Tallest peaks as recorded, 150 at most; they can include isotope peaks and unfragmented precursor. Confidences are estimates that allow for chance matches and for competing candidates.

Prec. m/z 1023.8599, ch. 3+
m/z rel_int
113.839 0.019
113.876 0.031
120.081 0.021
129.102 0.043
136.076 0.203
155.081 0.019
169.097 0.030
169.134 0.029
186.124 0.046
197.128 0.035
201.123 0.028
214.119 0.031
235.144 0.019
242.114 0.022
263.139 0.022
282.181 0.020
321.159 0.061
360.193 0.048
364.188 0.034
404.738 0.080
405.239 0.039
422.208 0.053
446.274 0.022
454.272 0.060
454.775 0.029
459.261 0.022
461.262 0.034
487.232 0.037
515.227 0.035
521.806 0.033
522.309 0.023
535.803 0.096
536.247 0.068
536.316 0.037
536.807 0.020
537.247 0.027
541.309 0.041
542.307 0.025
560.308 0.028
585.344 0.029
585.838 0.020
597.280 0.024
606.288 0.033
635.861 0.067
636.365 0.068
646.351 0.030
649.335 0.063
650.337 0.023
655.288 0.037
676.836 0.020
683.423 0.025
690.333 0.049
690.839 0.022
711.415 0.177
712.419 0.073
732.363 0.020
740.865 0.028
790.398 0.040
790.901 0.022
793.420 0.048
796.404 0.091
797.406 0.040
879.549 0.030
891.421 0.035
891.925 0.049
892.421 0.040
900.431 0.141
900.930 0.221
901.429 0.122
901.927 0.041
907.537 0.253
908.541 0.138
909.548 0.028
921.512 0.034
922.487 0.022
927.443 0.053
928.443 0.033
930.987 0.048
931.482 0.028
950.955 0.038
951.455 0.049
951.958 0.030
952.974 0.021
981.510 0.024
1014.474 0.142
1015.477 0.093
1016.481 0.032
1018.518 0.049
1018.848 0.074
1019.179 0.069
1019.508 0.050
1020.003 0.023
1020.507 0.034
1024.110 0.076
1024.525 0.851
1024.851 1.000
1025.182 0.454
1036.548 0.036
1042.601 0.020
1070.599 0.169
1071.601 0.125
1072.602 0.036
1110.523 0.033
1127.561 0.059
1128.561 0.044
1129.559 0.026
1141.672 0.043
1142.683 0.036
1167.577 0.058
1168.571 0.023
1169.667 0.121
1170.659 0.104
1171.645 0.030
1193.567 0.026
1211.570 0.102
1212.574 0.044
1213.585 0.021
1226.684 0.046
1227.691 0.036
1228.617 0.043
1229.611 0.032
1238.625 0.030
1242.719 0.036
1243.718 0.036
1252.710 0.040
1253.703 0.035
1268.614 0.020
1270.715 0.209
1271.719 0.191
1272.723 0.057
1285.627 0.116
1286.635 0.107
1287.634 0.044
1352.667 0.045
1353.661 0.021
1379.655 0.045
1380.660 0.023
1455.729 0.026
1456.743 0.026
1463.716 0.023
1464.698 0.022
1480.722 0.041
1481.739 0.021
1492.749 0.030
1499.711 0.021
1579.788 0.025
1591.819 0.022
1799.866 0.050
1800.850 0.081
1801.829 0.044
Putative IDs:
* GVRLDGLPVYVTPGSCGLGTLSMFLNTC(pam)K, probability 75%
* something unlisted, probability 25%
Measured neutral mass: 3068.558 Da
What each peak is: 120.081 is imm(F) | 129.102 is a2 | 136.076 is imm(Y) | 155.081 is int(PG) | 169.134 is int(PV-CO) | 197.128 is int(PV) | 201.123 is int(VT) | 235.144 is int(VY-CO) | 242.114 is int(PGS) | 263.139 is int(VY) | 321.159 is y2 | 360.193 is int(PVY) | 364.188 is int(YVT) | 404.738 is b8++ | 405.239 is b8++ iso1 | 422.208 is y3 | 454.272 is b9++ | 454.775 is b9++ iso1 | 459.261 is int(PVYV) | 515.227 is int(PGSCGL) | 535.803 is b10++ | 536.247 is y4 | 537.247 is y4 iso1 | 541.309 is b5 | 560.308 is int(PVYVT) | 585.344 is b11++ | 606.288 is y10-NH3++ | 635.861 is b12++ | 636.365 is b12++ iso1 | 649.335 is y5 | 650.337 is y5 iso1 | 683.423 is a7 | 711.415 is b7 | 712.419 is b7 iso1 | 796.404 is y6 | 797.406 is y6 iso1 | 891.421 is y17-H2O++ | 891.925 is y17-H2O++ iso1 | 892.421 is y17-H2O++ iso2 | 900.431 is y17++ | 900.930 is y17++ iso1 | 901.429 is y17++ iso2 | 901.927 is y17++ iso3 | 907.537 is b9 | 908.541 is b9 iso1 | 909.548 is b9 iso2 | 927.443 is y7 | 928.443 is y7 iso1 | 950.955 is y18++ | 951.455 is y18++ iso1 | 951.958 is y18++ iso2 | 1014.474 is y8 | 1015.477 is y8 iso1 | 1016.481 is y8 iso2 | 1042.601 is a10 | 1070.599 is b10 | 1071.601 is b10 iso1 | 1072.602 is b10 iso2 | 1110.523 is y9-NH3 | 1127.561 is y9 | 1128.561 is y9 iso1 | 1129.559 is y9 iso2 | 1141.672 is a11 | 1142.683 is a11 iso1 | 1169.667 is b11 | 1211.570 is y10-NH3 | 1212.574 is y10-NH3 iso1 | 1213.585 is y10-NH3 iso2 | 1228.617 is y10 | 1229.611 is y10 iso1 | 1242.719 is a12 | 1243.718 is a12 iso1 | 1252.710 is b12-H2O | 1253.703 is b12-H2O iso1 | 1268.614 is y11-NH3 | 1270.715 is b12 | 1271.719 is b12 iso1 | 1272.723 is b12 iso2 | 1285.627 is y11 | 1286.635 is y11 iso1 | 1287.634 is y11 iso2 | 1455.729 is y13 | 1456.743 is y13 iso1 | 1799.866 is y17

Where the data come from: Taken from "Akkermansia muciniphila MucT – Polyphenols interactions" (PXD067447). In terms of species, the sample is from Akkermansia muciniphila ATCC BAA-835. The digest was prepared with trypsin. Spectra were recorded on Orbitrap Exploris 480 using HCD fragmentation.